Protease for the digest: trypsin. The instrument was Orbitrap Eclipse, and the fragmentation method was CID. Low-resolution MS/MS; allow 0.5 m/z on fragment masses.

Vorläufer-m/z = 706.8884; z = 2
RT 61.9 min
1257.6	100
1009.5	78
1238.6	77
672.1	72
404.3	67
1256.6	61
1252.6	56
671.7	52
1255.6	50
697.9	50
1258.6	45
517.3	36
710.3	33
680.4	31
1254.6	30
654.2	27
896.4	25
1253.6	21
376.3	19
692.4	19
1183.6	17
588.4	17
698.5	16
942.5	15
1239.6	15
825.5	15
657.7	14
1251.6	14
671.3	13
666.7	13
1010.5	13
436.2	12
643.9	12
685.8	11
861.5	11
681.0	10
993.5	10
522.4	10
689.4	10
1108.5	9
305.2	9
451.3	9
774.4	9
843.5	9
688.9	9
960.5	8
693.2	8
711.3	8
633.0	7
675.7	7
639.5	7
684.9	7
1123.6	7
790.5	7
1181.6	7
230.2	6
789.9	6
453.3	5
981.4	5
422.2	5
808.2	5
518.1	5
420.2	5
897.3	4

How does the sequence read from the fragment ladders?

Charge 2+ and m/z 706.8884 put the neutral mass of the precursor at 1411.762 Da.

Reading from the C-terminal end, the y series starts at water plus a proton (19.018):
y(n) 453.3: +434.3 = an unassigned stretch
y(n) 639.5: +186.2 = a gap that could be W, or A + D, or E + G, or S + V
y(n) 710.3: +70.8 = A
y(n) 825.5: +115.2 = D
y(n) 896.4: +70.9 = A
y(n) 1009.5: +113.1 = L/I
Remainder from the last y ion to MH+: 403.3 = V with the terminal +304.21

Take a proton (1.007) as the start and read the b series from the N-terminus:
b1 404.3: +403.3 = V with the terminal +304.21
b2 517.3: +113.0 = L/I
b3 588.4: +71.1 = A
b(n) 774.4: +186.0 = a gap that could be W, or A + D, or E + G, or S + V
b(n) 861.5: +87.1 = S
b(n) 960.5: +99.0 = V
b(n) 1123.6: +163.1 = Y
b(n) 1238.6: +115.0 = D
Subtracting water and the last b ion from MH+: 156.2 = R

For the matched peptide, (tmtpro)-VIADASVYDR, the calculated mass is 1411.763 Da. Telling L from I takes more than these masses.

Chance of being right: 99%
Labelled peaks: 453.3 [y3], 639.5 [y5], 710.3 [y6], 825.5 [y7], 896.4 [y8], 1009.5 [y9], 404.3 [b1], 517.3 [b2], 588.4 [b3], 774.4 [b5], 861.5 [b6], 960.5 [b7], 1123.6 [b8], 1238.6 [b9], 436.2 [y3-NH3], 692.4 [y6-H2O], 808.2 [y7-NH3], 843.5 [b6-H2O], 942.5 [b7-H2O], 376.3 [a1], 697.9 [precursor-H2O^2], 711.3 [y6 13C], 897.3 [y8 13C], 1010.5 [y9 13C], 1239.6 [b9 13C]